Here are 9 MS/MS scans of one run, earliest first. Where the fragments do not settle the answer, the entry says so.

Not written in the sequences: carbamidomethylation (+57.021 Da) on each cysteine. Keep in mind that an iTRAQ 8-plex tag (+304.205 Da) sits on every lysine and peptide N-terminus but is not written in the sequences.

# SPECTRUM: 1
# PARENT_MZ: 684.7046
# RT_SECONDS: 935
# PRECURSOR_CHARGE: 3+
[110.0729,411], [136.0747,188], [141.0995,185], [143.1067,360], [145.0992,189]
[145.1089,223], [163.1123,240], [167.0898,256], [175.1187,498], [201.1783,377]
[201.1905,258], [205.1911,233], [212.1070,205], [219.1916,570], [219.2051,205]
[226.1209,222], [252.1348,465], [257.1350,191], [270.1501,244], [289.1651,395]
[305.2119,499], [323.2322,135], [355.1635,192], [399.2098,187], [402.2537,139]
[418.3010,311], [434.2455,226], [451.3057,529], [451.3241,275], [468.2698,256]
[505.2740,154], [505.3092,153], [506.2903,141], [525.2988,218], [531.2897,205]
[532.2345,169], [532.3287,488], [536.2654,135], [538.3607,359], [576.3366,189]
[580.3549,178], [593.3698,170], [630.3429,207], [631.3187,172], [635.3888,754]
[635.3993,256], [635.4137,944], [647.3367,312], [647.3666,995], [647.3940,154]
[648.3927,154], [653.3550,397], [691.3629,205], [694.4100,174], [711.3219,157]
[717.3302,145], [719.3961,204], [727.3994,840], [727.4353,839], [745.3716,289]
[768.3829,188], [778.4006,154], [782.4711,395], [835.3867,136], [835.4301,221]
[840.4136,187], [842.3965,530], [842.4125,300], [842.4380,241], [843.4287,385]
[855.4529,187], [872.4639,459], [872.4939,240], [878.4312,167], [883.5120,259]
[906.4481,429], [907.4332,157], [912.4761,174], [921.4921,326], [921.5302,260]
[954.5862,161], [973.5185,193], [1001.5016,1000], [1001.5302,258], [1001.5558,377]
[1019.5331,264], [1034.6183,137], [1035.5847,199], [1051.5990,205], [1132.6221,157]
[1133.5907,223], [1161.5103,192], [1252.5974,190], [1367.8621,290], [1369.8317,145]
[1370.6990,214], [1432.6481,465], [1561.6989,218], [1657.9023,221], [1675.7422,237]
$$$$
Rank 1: LNDPQEPATFPSK
Confidence: firm, 99%
Other contenders: -
PTMs: only the fixed ones | Precursor error: -11.2 ppm | Explained intensity: 19% | Bonds covered: 9 of 12 | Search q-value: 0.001 | Taxon: Arachis hypogaea | Stretches of unproven order: N2-D3, P4-Q5, P7-A8
Peak identities: 305.21 (tag ion) | 418.30 (b(1)) | 451.32 (y(1)) | 538.36 (y(2)) | 630.34 (b(3)-NH3) | 635.40 (y(3)) | 647.37 (b(3)) | 727.40 (b(4)-NH3) | 782.47 (y(4)) | 855.45 (b(5)-NH3) | 872.46 (b(5)) | 883.51 (y(5)) | 1001.53 (b(6)) | 1051.60 (y(7))

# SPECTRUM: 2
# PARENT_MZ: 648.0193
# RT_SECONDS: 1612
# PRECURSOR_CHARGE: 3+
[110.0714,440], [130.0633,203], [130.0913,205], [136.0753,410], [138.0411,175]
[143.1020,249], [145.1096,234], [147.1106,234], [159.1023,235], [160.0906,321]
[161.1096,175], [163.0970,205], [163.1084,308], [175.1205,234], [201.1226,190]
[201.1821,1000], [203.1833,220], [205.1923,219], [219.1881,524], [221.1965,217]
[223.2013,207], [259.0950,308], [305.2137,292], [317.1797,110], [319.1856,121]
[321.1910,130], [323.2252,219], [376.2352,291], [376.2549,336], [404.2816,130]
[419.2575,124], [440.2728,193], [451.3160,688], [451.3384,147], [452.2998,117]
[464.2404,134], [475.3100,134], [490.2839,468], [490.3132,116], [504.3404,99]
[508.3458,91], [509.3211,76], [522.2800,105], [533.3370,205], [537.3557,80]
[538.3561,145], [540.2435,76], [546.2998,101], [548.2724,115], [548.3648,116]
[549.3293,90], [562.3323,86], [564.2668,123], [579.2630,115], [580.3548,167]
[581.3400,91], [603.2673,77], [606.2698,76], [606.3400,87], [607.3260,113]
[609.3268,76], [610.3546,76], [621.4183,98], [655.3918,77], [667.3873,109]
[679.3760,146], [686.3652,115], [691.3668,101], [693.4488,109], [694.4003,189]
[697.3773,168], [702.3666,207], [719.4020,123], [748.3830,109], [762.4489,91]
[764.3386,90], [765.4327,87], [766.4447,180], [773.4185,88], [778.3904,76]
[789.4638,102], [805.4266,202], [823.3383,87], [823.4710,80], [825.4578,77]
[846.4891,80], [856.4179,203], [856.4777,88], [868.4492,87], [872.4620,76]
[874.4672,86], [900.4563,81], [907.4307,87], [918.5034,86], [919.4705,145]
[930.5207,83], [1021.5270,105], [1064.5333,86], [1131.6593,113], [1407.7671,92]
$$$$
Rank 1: ANPDATFLDIEK
Confidence: good, 90%
Other contenders: -
PTMs: only the fixed ones | Precursor error: -15.8 ppm | Explained intensity: 15% | Bonds covered: 9 of 11 | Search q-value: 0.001 | Stretches of unproven order: P3-D4, L8-D9
Peak identities: 305.21 (tag ion) | 376.25 (b(1)) | 451.32 (y(1)) | 490.28 (b(2)) | 580.35 (y(2)) | 693.45 (y(3)) | 702.37 (b(4)) | 773.42 (b(5)) | 874.47 (b(6)) | 1021.53 (b(7))

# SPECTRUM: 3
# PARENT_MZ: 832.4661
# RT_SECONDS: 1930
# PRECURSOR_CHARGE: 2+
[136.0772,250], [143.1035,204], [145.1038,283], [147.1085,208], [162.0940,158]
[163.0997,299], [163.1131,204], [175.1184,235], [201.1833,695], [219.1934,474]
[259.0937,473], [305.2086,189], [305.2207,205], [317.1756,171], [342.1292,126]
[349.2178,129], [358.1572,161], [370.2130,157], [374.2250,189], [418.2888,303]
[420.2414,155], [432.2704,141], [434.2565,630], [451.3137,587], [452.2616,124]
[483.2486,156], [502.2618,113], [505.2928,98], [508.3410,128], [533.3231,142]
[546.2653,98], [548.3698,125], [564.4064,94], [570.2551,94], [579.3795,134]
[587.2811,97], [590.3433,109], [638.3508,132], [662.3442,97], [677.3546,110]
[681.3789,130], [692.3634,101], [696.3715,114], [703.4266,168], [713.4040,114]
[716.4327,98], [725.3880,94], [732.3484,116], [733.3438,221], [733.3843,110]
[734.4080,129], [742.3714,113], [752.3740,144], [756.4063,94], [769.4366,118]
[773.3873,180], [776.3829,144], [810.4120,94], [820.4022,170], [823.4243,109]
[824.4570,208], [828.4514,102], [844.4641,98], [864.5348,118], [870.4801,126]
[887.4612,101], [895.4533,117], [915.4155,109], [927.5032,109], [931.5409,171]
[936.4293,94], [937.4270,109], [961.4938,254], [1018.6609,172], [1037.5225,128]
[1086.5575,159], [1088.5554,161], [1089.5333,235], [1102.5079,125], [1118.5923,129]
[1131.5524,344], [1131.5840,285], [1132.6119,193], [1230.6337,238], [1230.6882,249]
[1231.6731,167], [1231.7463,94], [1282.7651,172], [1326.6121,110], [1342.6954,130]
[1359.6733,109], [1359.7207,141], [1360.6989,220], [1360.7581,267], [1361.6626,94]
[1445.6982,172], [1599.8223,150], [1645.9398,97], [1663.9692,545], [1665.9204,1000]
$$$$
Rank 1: EVGLLDEAVMQR
Confidence: good, 90%
Other contenders: -
PTMs: only the fixed ones | Precursor error: +15.5 ppm | Explained intensity: 12% | Bonds covered: 7 of 11 | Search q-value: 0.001 | Stretches of unproven order: L5-D6, E7-V9, M10-Q11
Peak identities: 175.12 (y(1)) | 434.26 (b(1)) | 533.32 (b(2)) | 590.34 (b(3)) | 703.43 (b(4)) | 931.54 (b(6)) | 1131.58 (y(10)) | 1230.63 (y(11)) | 1230.69 (b(9))

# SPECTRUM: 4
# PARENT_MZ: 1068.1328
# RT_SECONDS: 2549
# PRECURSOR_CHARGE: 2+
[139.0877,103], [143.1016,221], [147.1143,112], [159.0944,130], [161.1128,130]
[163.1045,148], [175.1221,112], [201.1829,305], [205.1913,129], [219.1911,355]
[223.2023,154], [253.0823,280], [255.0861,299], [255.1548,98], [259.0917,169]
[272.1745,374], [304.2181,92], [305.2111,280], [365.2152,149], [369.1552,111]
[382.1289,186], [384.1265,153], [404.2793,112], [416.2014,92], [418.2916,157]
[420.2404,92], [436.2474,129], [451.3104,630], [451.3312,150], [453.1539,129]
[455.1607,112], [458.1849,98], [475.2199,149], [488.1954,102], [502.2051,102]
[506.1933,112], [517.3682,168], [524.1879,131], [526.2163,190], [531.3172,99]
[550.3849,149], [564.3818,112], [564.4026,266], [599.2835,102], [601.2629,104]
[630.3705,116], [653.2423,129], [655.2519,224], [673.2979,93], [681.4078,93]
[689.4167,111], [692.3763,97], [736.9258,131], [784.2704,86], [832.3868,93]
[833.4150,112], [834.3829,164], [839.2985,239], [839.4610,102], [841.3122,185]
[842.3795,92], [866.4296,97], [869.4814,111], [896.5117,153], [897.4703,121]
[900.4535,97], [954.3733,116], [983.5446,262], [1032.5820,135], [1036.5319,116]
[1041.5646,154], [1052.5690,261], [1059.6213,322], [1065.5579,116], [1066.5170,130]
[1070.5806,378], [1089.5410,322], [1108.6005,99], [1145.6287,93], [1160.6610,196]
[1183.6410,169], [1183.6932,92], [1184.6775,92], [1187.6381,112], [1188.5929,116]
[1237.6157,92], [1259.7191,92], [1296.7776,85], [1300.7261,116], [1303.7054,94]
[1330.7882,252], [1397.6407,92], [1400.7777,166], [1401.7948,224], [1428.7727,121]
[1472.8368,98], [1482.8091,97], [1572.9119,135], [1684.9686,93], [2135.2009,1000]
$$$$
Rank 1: IRDITQEVAAAVIK
Confidence: firm, 99%
Other contenders: -
PTMs: only the fixed ones | Precursor error: -19.9 ppm | Explained intensity: 18% | Bonds covered: 9 of 13 | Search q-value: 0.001 | Stretches of unproven order: R2-D3, I4-E7
Peak identities: 305.21 (tag ion) | 418.29 (b(1)) | 451.31 (y(1)) | 564.40 (y(2)) | 630.37 (b(8)(2+)) | 689.42 (b(3)) | 736.93 (b(11)(2+)) | 1059.62 (precursor-NH3(2+)) | 1160.66 (b(7)) | 1259.72 (b(8)) | 1330.79 (b(9)) | 1401.79 (b(10)) | 1472.84 (b(11)) | 1684.97 (b(13))

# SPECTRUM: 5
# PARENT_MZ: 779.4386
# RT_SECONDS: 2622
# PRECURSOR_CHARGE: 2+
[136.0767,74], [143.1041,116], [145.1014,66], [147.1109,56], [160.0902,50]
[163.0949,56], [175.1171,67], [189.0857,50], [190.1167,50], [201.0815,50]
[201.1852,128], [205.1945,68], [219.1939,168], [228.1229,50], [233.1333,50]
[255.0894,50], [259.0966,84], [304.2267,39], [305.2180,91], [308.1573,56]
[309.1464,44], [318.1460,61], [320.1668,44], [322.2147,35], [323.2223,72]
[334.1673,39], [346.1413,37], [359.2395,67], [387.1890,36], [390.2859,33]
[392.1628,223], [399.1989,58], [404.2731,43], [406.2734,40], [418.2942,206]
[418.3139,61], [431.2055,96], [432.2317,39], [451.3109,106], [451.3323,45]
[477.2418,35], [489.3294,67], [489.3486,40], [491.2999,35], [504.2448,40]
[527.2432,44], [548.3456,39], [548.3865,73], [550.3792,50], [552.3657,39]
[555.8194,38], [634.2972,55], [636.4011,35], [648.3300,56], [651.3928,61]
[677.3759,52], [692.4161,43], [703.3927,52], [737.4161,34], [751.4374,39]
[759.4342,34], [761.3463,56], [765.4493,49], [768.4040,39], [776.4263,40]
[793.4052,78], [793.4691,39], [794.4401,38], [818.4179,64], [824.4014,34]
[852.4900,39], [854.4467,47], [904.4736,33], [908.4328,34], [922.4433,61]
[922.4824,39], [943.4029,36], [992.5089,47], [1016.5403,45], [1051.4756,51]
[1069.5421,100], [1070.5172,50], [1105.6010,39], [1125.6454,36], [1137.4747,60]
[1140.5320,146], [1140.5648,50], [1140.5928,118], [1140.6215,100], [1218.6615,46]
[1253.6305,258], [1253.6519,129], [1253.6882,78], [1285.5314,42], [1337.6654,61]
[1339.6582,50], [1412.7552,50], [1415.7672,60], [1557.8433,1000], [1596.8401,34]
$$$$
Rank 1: LAFESFAEAIR
Confidence: good, 90%
Other contenders: -
PTMs: only the fixed ones | Precursor error: +7.8 ppm | Explained intensity: 11% | Bonds covered: 7 of 10 | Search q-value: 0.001 | Taxon: Arachis hypogaea | Stretches of unproven order: F6-E8, A9-I10
Peak identities: 175.12 (y(1)) | 359.24 (y(3)) | 418.29 (b(1)) | 489.33 (b(2)) | 636.40 (b(3)) | 765.45 (b(4)) | 793.41 (y(7)) | 852.49 (b(5)) | 1069.54 (y(9)) | 1140.56 (y(10))

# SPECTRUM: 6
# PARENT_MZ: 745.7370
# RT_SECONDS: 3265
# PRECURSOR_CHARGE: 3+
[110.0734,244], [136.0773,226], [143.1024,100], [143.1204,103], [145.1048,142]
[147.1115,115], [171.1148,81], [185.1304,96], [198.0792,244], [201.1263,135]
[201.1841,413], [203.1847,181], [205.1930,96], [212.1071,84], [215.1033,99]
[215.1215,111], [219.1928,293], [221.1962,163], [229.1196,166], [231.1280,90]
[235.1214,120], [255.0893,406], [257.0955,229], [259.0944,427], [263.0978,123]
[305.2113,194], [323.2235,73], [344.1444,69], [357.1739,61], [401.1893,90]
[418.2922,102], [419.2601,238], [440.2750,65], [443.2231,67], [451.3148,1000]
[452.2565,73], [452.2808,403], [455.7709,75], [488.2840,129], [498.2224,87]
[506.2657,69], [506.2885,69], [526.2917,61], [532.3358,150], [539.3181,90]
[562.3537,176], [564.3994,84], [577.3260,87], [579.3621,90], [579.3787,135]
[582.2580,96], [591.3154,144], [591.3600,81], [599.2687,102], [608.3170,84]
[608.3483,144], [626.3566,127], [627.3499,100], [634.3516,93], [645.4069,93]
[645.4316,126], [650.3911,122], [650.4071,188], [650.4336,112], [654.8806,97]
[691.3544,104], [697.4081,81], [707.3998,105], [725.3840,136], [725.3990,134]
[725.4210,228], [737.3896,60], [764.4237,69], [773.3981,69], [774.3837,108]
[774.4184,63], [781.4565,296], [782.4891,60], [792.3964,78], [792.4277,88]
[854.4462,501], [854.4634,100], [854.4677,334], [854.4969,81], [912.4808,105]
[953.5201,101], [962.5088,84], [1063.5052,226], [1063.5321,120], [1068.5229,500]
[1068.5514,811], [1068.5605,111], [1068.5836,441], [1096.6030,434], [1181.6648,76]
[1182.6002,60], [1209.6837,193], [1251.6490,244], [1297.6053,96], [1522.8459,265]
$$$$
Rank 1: FSSVEVDLAAMMAQK
Confidence: firm, 99%
Other contenders: -
PTMs: only the fixed ones | Precursor error: -0.4 ppm | Explained intensity: 25% | Bonds covered: 12 of 14 | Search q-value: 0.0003 | Stretches of unproven order: L8-A10
Peak identities: 305.21 (tag ion) | 344.14 (EVD internal) | 451.31 (y(1)) | 452.28 (b(1)) | 539.32 (b(2)) | 562.35 (y(2)-NH3) | 579.38 (y(2)) | 626.36 (b(3)) | 650.41 (y(3)) | 707.40 (b(4)-H2O) | 725.42 (b(4)) | 764.42 (y(4)-NH3) | 781.46 (y(4)) | 854.46 (b(5)) | 912.48 (y(5)) | 953.52 (b(6)) | 1068.55 (b(7))

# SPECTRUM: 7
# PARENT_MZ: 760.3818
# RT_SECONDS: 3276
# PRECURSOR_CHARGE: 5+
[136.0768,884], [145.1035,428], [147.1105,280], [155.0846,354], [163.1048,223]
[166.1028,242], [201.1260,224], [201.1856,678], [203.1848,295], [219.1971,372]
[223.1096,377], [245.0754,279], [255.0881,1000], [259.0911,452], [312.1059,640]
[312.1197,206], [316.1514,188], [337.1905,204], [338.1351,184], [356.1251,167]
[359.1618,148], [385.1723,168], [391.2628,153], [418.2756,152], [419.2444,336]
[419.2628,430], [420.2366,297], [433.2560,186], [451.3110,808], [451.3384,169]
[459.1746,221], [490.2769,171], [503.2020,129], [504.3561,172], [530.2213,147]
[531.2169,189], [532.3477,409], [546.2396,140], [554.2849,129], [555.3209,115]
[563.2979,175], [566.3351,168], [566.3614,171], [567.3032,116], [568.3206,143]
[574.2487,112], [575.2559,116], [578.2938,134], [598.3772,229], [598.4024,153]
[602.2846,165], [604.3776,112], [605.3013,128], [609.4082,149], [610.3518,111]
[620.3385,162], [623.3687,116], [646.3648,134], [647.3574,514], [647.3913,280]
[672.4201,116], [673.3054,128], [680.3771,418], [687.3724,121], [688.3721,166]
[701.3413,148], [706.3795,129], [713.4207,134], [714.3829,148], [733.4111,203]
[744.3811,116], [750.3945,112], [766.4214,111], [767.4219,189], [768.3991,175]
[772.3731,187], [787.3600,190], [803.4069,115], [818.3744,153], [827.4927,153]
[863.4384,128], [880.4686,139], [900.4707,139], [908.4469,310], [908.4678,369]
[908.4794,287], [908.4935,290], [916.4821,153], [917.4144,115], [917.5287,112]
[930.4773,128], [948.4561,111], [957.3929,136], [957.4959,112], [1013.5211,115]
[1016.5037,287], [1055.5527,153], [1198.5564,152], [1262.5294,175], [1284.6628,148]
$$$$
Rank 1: NIDNFFAENEMLAFSMHVVPGISYSNDK
Confidence: good, 90%
Other contenders: -
PTMs: only the fixed ones | Precursor error: +0.9 ppm | Explained intensity: 24% | Bonds covered: 11 of 27 | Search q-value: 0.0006 | Taxon: Arachis hypogaea | Stretches of unproven order: N4-F5, A7-V19, P20-S23
Peak identities: 136.08 (immonium Y) | 338.14 (SYS internal) | 391.26 (a(1)) | 419.26 (b(1)) | 433.26 (HVVP internal) | 451.31 (y(1)) | 503.20 (FSMH internal) | 532.35 (b(2)) | 566.34 (y(2)) | 647.36 (b(3)) | 680.38 (y(3)) | 744.38 (b(4)-NH3) | 750.39 (y(4)-NH3) | 767.42 (y(4)) | 908.48 (b(5)) | 930.48 (y(5)) | 1055.55 (b(6)) | 1284.66 (y(9))

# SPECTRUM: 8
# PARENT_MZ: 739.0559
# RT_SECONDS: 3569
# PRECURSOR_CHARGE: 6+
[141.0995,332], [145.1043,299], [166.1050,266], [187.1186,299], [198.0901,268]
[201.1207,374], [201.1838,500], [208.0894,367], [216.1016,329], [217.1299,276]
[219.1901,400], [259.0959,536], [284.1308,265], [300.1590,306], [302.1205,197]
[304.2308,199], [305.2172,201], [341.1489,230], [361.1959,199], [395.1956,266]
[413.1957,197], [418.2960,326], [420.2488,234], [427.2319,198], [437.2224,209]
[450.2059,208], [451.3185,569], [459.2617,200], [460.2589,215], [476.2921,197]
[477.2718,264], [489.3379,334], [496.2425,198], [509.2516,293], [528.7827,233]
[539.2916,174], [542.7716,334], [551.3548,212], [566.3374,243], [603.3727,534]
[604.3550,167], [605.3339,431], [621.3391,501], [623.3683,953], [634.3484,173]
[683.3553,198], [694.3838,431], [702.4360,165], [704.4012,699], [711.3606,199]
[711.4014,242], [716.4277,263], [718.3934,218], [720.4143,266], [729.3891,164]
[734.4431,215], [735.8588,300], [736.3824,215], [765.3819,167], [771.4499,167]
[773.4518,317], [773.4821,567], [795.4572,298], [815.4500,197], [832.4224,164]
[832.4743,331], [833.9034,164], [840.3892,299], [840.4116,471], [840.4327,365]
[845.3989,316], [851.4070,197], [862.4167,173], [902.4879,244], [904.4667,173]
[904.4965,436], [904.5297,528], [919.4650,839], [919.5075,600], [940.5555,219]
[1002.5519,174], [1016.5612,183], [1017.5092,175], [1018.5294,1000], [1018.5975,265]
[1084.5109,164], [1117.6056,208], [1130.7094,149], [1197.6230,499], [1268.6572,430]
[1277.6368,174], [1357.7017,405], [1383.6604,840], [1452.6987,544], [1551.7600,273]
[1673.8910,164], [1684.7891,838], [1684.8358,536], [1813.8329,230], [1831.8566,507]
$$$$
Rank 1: LAGGLGMILANTEENGEELLADAHLLPATMVGQTAGDK
Confidence: tentative, 45%
Other contenders: LAGGLGMILANTEENGEELLADAHLIPATMVGQTAGDK, tentative, 45%
Peak identities for the first candidate: 418.30 (b(1)) | 451.32 (y(1)) | 489.34 (b(2)) | 566.34 (y(2)) | 603.37 (b(4)) | 623.37 (y(3)) | 683.36 (y(11)-NH3(2+)) | 773.48 (b(6)) | 795.46 (y(5)) | 904.53 (b(7)) | 1130.71 (b(9))

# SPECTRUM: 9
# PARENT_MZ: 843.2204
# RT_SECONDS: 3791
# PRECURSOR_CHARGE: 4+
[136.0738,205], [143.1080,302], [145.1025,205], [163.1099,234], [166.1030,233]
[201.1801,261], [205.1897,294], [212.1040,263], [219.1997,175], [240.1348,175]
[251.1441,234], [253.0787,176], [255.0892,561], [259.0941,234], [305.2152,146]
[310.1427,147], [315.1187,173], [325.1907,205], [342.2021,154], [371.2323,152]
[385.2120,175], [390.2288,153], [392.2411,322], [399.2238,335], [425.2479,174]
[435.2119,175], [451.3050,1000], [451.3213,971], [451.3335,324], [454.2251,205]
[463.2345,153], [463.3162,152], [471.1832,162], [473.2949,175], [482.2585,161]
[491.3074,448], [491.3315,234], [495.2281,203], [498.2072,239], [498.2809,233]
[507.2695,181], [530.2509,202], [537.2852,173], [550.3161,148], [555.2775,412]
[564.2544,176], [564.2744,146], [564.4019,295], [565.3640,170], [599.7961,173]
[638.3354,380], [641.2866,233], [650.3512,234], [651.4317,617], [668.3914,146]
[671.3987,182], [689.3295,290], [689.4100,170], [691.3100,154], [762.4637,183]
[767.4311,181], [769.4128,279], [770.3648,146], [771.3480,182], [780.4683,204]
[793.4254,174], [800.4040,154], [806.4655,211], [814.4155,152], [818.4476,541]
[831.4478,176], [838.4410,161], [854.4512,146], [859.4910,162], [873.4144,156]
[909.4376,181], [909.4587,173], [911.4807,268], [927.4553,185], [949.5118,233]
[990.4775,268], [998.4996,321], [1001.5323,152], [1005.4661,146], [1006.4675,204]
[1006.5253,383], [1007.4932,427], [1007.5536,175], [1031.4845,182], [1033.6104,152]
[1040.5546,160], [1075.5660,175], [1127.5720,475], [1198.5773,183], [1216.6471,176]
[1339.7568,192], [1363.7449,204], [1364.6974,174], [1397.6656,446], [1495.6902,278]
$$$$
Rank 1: SVPTEMGPIFPNLETIVISEMESLK
Confidence: firm, 99%
Other contenders: -
PTMs: only the fixed ones | Precursor error: +13.4 ppm | Explained intensity: 28% | Bonds covered: 15 of 24 | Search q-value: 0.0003 | Taxon: Arachis hypogaea | Stretches of unproven order: P3-T4, P8-I9, P11-I16, V17-I18, E20-M21
Peak identities: 392.24 (b(1)) | 451.32 (y(1)) | 454.23 (PNLE internal) | 463.32 (a(2)) | 473.29 (b(2)-H2O) | 491.31 (b(2)) | 555.28 (PNLET internal) | 564.40 (y(2)) | 651.43 (y(3)) | 671.40 (b(4)-H2O) | 689.41 (b(4)) | 762.46 (y(4)-H2O) | 780.47 (y(4)) | 818.45 (b(5)) | 949.51 (b(6)) | 1006.53 (b(7)) | 1040.55 (y(6)) | 1127.57 (y(7)) | 1216.65 (b(9)) | 1339.76 (y(9)) | 1363.74 (b(10))

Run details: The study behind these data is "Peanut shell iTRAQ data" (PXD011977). Organism of origin: Arachis hypogaea. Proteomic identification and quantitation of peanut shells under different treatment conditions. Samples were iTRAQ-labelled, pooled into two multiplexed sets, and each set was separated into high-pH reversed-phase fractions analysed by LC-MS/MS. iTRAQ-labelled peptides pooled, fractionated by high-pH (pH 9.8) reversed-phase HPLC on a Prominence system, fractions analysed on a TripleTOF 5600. The sample: run type: fraction series; material: shell; extract: high-pH reversed-phase peptide fraction; itraq channels: mixed treatment conditions. Peptides were produced with trypsin as the protease. Tandem mass spectra were obtained on TripleTOF 5600.